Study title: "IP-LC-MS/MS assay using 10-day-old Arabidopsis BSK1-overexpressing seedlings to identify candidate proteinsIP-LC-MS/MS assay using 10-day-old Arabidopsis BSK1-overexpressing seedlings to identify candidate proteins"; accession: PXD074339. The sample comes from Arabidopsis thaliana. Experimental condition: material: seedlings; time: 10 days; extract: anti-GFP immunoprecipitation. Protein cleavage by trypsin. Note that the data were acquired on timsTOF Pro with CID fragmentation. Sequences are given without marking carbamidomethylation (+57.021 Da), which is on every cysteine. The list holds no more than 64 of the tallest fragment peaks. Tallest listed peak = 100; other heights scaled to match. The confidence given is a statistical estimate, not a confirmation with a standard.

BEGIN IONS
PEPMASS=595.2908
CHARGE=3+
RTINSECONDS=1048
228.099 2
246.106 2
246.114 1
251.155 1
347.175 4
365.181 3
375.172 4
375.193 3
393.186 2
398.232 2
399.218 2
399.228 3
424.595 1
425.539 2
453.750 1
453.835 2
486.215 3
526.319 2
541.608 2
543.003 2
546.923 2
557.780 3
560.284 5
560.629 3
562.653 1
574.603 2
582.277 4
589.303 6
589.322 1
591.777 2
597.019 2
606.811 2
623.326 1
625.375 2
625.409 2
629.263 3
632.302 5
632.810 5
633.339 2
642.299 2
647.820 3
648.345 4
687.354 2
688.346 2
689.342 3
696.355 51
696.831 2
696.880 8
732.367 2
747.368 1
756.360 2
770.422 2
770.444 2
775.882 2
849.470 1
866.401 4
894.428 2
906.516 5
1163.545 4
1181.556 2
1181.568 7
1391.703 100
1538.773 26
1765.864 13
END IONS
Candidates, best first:
#1 SGTFPLCDGSHVKHNK (confidence 99%)
Modifications: only the fixed ones; Monoisotopic mass: 1782.8472 Da; Error: +1.9 ppm; Explained intensity: 59%; Backbone bonds with an ion: 8 of 15; Protein: CDGSH iron-sulfur domain-containing protein NEET (NEET, Q9FLI7); Measured neutral mass: 1782.851 Da
Fragment annotation: b(3)-H2O = 228.099, b(3) = 246.106, b(4)-H2O = 375.172, y(8) 2+ = 453.750, y(4) = 526.319, y(10)-H2O 2+ = 582.277, y(5) = 625.375, y(11) 2+ = 647.820, y(12)-H2O 2+ = 687.354, y(12) 2+ = 696.355, y(7) = 849.470, y(10)-H2O = 1163.545, y(10) = 1181.556, y(12) = 1391.703, y(13) = 1538.773